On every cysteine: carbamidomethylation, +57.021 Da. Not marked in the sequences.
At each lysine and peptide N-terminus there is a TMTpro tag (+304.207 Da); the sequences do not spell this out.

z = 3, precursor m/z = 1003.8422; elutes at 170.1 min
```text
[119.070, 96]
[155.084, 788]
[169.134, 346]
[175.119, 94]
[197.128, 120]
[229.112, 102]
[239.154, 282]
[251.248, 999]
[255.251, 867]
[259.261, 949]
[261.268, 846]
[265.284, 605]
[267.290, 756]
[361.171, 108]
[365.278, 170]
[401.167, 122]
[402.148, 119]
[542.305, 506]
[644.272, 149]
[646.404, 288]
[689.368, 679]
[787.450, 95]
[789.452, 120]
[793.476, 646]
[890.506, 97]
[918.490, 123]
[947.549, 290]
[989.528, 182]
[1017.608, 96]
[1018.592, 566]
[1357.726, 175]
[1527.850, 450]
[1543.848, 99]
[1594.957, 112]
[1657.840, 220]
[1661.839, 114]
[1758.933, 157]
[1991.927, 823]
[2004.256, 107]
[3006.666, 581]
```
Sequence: EIVFPGAPGSCLESCLAEVFPVGNR
Certainty: strong, 90%
Alternative assignments: -
Modified residues: only the fixed ones
Formula: C127[13C]7H210N32[15N]2O40S2
Precursor mass error: -0.4 ppm
Backbone bonds with an ion: 8 of 24
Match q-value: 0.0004
Source protein: Fructose-2,6-bisphosphatase TIGAR (Tigar, G3GUK0)
Residues: 151-175
Assigned peaks:
```text
[119.070, 96] ?
[155.084, 788] ?
[169.134, 346] ?
[175.119, 94] y1
[197.128, 120] ?
[229.112, 102] ?
[239.154, 282] ?
[251.248, 999] ?
[255.251, 867] ?
[259.261, 949] ?
[261.268, 846] ?
[265.284, 605] ?
[267.290, 756] ?
[361.171, 108] ?
[365.278, 170] ?
[401.167, 122] ?
[402.148, 119] ?
[542.305, 506] y5
[644.272, 149] int PGSCLE
[646.404, 288] b3
[689.368, 679] y6
[787.450, 95] ?
[789.452, 120] ?
[793.476, 646] b4
[890.506, 97] ?
[918.490, 123] ?
[947.549, 290] b6
[989.528, 182] ?
[1017.608, 96] ?
[1018.592, 566] b7
[1357.726, 175] ?
[1527.850, 450] ?
[1543.848, 99] ?
[1594.957, 112] ?
[1657.840, 220] ?
[1661.839, 114] b13
[1758.933, 157] ?
[1991.927, 823] y18
[2004.256, 107] ?
[3006.666, 581] ?
```

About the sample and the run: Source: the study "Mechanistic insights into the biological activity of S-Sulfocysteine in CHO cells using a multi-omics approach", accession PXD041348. Material from Cricetulus griseus was analysed. Experimental condition: run type: fraction series; strain: CHO-K1 GS; material: cells; extract: tryptic peptides, high pH reversed-phase fraction; fraction: fraction 4. The peptides result from digestion with trypsin. For these measurements the instrument was timsTOF Pro.